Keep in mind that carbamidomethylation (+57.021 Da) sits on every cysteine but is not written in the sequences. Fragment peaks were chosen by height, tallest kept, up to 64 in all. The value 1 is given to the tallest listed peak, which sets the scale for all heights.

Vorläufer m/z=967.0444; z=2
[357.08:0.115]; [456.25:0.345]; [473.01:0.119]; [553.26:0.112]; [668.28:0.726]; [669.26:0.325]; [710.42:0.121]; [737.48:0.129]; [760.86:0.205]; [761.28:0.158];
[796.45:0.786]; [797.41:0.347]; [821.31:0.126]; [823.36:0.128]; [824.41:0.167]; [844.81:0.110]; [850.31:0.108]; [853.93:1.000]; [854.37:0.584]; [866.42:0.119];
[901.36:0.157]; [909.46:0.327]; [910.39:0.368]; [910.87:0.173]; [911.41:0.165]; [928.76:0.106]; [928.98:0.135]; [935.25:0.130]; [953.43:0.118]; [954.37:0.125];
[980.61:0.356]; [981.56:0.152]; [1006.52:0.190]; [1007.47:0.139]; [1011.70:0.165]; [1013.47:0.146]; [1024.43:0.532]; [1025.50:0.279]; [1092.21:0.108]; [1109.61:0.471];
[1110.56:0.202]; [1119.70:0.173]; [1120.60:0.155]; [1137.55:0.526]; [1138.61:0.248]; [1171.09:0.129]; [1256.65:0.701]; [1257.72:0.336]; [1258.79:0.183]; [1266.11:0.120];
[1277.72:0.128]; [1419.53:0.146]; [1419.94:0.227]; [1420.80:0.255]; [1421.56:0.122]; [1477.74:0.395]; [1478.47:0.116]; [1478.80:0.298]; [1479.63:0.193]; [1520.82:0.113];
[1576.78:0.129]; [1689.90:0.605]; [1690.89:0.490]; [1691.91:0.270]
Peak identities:
y3 +LPK 357.08
y4 +V 456.25
y6 +PD 668.28
y7 +K 796.45
y8 +L 909.46
y9 +A 980.61
y10 +E 1109.61
y11 +F 1256.65
y12^2 +Y 710.42
y13 +T 1520.82
y13^2 760.86
y14^2 +W 853.93
y15^2 +I 910.39
b6 824.41
b7 +E 953.43
b8 +A 1024.43
b9 +L 1137.55
b12 +KPD 1477.74
b13 +V 1576.78
b14 +L 1689.90
y5-18 553.26
b8-18 1006.52
y6 iso1 669.26
y7 iso1 797.41
y9 iso1 981.56
b8-18 iso1 1007.47
b8 iso1 1025.50
y10 iso1 1110.56
b9 iso1 1138.61
y11 iso1 1257.72
b14 iso1 1690.89
Peptide matches:
  LIWTYFEALKPDVLPK: confident, 99%
PTMs: none
Theoretical neutral mass: 1932.0761 Da
Precursor error: -0.9 ppm
Matched intensity: 66%
Cleavages seen: 13 of 15
Measured neutral mass: 1932.074 Da
Residues whose order the peaks leave open: P11-D12, P15-K16

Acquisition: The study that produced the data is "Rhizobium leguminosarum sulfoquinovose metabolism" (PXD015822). Source species: Rhizobium cf. leguminosarum. The study examines how Rhizobium leguminosarum metabolises sulfoquinovose by comparing whole-cell proteomes of cultures grown with and without sulfoquinovose. Five biological replicates per growth condition were analysed by label-free quantification. Sample conditions: material: whole cell lysate; treatment: sulfoquinovose. The protease here was trypsin. Fragment spectra were generated by CID and measured on LTQ Orbitrap Elite. Fragment masses are of low resolution, good to about 0.5 m/z.